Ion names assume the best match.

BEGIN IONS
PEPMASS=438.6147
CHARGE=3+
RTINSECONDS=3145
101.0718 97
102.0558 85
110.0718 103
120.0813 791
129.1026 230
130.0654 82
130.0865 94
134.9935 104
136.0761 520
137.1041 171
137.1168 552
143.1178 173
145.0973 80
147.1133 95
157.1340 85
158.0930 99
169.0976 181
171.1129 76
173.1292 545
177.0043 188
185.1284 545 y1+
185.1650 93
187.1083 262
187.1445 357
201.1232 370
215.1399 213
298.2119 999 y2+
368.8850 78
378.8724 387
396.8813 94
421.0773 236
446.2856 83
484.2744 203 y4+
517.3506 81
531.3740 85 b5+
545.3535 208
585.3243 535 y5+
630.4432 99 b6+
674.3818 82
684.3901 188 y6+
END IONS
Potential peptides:
* LK[Label:13C(6)15N(2)]LPAVVTADLR[Label:13C(6)15N(4)], confident, 99%
PTMs: a heavy SILAC label on K2 and a heavy SILAC label on R12; Molecular formula: C47[13C]12H106N10[15N]6O16; Theoretical neutral mass: 1312.8197 Da; Precursor mass error: +1.9 ppm; Matched intensity: 28%; Bonds covered: 6 of 11; Protein match: Electron transfer flavoprotein subunit beta (ETFB, P38117); Protein positions: 175-186; Stretches of unproven order: L1-A5, A9-D10

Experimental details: The sample: organism: Homo sapiens; hepatitis C virus; strain: Huh7.5; material: cell lysate streptavidin pull-down; extract: biotinylated proteins, streptavidin enrichment, in-gel trypsin digest. Digestion: trypsin. The peptide ions were fragmented by HCD; the mass spectrometer was Q Exactive.